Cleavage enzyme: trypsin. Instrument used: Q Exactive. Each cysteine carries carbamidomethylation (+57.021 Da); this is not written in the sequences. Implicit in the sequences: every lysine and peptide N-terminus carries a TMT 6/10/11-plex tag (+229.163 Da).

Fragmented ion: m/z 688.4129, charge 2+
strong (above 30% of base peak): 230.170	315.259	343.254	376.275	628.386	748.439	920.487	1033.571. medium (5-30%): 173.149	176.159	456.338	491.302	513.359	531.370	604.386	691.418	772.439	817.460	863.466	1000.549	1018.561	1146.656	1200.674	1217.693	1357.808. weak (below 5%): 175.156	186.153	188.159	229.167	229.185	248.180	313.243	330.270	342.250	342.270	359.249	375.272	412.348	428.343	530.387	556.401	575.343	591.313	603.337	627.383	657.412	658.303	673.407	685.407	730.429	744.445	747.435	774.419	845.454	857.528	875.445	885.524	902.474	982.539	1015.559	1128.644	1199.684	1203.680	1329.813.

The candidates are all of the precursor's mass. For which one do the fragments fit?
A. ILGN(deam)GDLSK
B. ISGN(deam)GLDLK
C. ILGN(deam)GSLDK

Choice C (ILGN(deam)GSLDK).

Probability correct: 0.99
Fragment ions: y1+ at 376.275, y2+ at 491.302, y3+ at 604.386, y4+ at 691.418, y5+ at 748.439, y6+ at 863.466, y7+ at 920.487, y8+ at 1033.571, b1+ at 343.254, b2+ at 456.338, b3+ at 513.359, b4+ at 628.386, b5+ at 685.407, b6+ at 772.439, b7+ at 885.524, b8+ at 1000.549, y1-NH3+ at 359.249, y4-H2O+ at 673.407, y5-H2O+ at 730.429, y6-H2O+ at 845.454, y7-H2O+ at 902.474, y8-H2O+ at 1015.559, b8-H2O+ at 982.539, a1+ at 315.259, a2+ at 428.343, a5+ at 657.412, a6+ at 744.445, a7+ at 857.528, tag ion at 230.170